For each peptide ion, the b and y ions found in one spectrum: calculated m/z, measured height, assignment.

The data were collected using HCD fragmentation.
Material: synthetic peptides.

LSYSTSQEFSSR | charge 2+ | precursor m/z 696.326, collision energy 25
175.119 5 y1
201.123 30 b2
262.151 11 y2
349.183 27 y3
364.187 10 b3
377.180 2 y6^2
420.696 1 y7^2
451.219 15 b4
471.220 6 y8^2
496.251 30 y4
514.736 5 y9^2
552.266 3 b5
596.267 60 y10^2
625.294 32 y5
639.784 15 y11^2
753.353 36 y6
767.357 2 b7
840.385 84 y7
896.400 4 b8
941.432 74 y8
1028.464 100 y9
1043.468 2 b9
1191.528 41 y10
1278.560 21 y11

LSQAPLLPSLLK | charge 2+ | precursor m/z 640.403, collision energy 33
147.113 5 y1
201.123 6 b2
260.197 4 y2
329.182 20 b3
373.281 2 y3
400.219 17 b4
440.797 20 y8^2
460.313 1 y4
476.315 2 y9^2
557.366 55 y5
610.356 1 b6
670.450 13 y6
723.440 1 b7
783.534 6 y7
880.587 100 y8
951.624 25 y9
1079.682 3 y10
1166.714 2 y11

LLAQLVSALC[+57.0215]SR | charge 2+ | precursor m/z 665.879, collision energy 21
175.119 3 y1
227.175 31 b2
262.151 9 y2
298.213 11 b3
422.182 24 y3
426.271 27 b4
517.277 13 y9^2
535.266 27 y4
539.355 39 b5
552.795 33 y10^2
606.303 27 y5
609.337 4 y11^2
638.424 41 b6
693.335 100 y6
725.456 10 b7
792.403 77 y7
796.493 9 b8
905.487 36 y8
909.577 9 b9
1033.546 14 y9
1069.607 3 b10
1104.583 26 y10

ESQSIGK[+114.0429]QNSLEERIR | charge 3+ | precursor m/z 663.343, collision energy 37
175.119 13 y1
217.082 4 b2
288.203 4 y2
444.304 4 y3
451.756 3 y7^2
508.778 7 y8^2
572.807 13 y9^2
693.876 22 y10^2
722.387 100 y11^2
778.929 27 y12^2
822.445 58 y13^2
886.474 13 y14^2
902.505 3 y7
929.990 5 y15^2

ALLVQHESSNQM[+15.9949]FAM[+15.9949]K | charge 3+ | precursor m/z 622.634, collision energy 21
147.113 4 y1
185.128 39 b2
294.148 3 y2
298.213 15 b3
365.185 4 y3
394.177 4 y6^2
397.281 4 b4
451.199 4 y7^2
494.715 3 y8^2
512.254 8 y4
540.278 3 b10^2
604.307 7 b11^2
659.289 8 y5
671.282 6 y11^2
677.825 5 b12^2
735.311 14 y12^2
751.359 1 b13^2
784.845 46 y13^2
786.877 2 b14^2
787.348 5 y6
841.387 100 y14^2
860.395 2 b15^2
878.473 2 b8
897.929 3 y15^2
901.391 2 y7
965.505 2 b9
988.423 1 y8
1075.455 1 y9
1079.548 1 b10

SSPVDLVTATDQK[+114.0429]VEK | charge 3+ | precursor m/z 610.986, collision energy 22
147.113 5 y1
175.071 21 b2
276.155 5 y2
375.224 2 y3
481.251 5 y7^2
516.770 2 y8^2
567.293 7 y9^2
599.304 5 b6
616.828 5 y10^2
617.362 5 y4
730.883 14 y12^2
745.420 2 y5
780.417 10 y13^2
799.420 5 b8
828.944 100 y14^2
860.447 7 y6
961.495 10 y7
1032.532 5 y8
1133.580 7 y9

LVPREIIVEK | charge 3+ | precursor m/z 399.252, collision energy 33
147.113 60 y1
213.160 24 b2
276.155 32 y2
354.724 3 b6^2
375.224 17 y3
443.771 1 y7^2
488.308 5 y4
492.298 100 y8^2
541.832 8 y9^2
595.356 7 b5
601.392 1 y5
708.440 84 b6
730.435 2 y6

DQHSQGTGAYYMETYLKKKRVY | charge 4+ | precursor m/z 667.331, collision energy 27
182.081 13 y1
244.093 5 b2
327.136 5 b6^2
377.659 5 b7^2
381.152 3 b3
406.170 11 b8^2
441.689 11 b9^2
486.943 5 y11^3
523.220 8 b10^2
541.297 13 y12^3
565.346 3 y4
595.652 18 y13^3
596.242 3 b5
599.869 16 y9^2
619.331 3 y14^3
638.338 5 y15^3
653.264 8 b6
664.390 39 y10^2
729.911 82 y11^2
754.311 8 b7
808.411 5 y20^3
811.442 100 y12^2
882.370 34 b9
892.974 53 y13^2
928.492 8 y14^2
957.003 21 y15^2
1045.433 13 b10

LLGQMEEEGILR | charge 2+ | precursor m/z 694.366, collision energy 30
175.119 9 y1
227.175 30 b2
284.197 6 b3
288.203 11 y2
412.255 6 b4
458.309 17 y4
488.742 2 y8^2
543.296 3 b5
552.771 2 y9^2
581.282 2 y10^2
587.351 15 y5
637.824 6 y11^2
716.394 25 y6
845.436 42 y7
976.477 61 y8
1100.529 1 b10
1104.535 9 y9
1161.557 100 y10
1274.641 6 y11

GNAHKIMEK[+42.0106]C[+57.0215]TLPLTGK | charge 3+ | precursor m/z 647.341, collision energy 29
147.113 28 y1
172.072 15 b2
204.134 28 y2
243.109 4 b3
305.182 34 y3
380.168 13 b4
508.263 13 b5
515.319 100 y5
526.271 33 b9^2
530.297 13 y9^2
606.287 18 b10^2
621.347 15 b6
628.403 21 y6
656.810 14 b11^2
713.352 24 b12^2
729.451 48 y7
752.387 14 b7
780.928 7 y13^2
849.458 44 y14^2
881.430 14 b8
884.976 13 y15^2
889.481 51 y8
1051.535 13 b9
1059.587 6 y9
1425.698 5 b12

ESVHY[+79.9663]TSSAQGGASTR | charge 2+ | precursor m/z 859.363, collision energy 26
175.119 3 y1
363.199 5 y3
453.209 18 b4
491.257 5 y5
548.279 17 y6
676.337 14 y7
696.239 22 b5
701.791 100 y13^2
747.374 9 y8
751.325 25 y14^2
794.841 12 y15^2
797.287 10 b6
834.406 13 y9
921.438 24 y10
1022.486 45 y11
1170.446 10 b10
1265.516 33 y12